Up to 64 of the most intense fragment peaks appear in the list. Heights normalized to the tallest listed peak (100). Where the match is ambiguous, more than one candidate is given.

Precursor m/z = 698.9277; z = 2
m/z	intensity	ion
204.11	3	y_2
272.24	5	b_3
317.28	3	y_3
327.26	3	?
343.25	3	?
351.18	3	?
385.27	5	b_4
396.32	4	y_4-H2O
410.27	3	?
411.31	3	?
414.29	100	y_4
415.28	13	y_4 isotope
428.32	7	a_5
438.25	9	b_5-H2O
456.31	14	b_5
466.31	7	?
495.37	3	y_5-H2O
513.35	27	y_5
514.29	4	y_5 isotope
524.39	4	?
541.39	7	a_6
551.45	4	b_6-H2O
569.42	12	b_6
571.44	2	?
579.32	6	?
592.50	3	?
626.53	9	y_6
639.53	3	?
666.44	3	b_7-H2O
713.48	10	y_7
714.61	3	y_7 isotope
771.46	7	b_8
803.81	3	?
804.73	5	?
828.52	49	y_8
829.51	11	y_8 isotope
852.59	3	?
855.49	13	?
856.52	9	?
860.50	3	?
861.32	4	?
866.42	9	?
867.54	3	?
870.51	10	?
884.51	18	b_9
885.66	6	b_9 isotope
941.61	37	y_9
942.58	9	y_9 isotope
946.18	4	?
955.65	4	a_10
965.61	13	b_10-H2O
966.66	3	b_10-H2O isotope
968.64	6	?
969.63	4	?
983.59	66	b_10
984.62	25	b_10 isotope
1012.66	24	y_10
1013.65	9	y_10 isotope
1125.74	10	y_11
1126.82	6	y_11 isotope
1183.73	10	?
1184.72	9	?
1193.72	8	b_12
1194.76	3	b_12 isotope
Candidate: TGILAIDSLVPIGK
Posterior probability: 99%
Alternatives: -
Chemical formula: C64H113N15O19; Calculated monoisotopic mass: 1395.8337 Da; Share of listed intensity explained: 80%; Backbone bonds with an ion: 10 of 13; Taxon: Mesomycoplasma hyopneumoniae; Observed mass: 1395.841 Da; Stretches of unproven order: T1-I3, G13-K14

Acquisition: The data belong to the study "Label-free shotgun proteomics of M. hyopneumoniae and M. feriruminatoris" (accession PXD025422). The study's record names Mesomycoplasma hyopneumoniae 232 and Mycoplasma feriruminatoris. Sample details: strain: 232; material: cells; medium: Hayflick medium without glucose with 0.5% sodium pyruvate; time: 48 h growth. Proteins were proteolysed with trypsin. Peptides were fragmented with CID and the spectra were recorded on LTQ Orbitrap Velos. Fragments were measured at unit resolution, so match them within 0.5 m/z.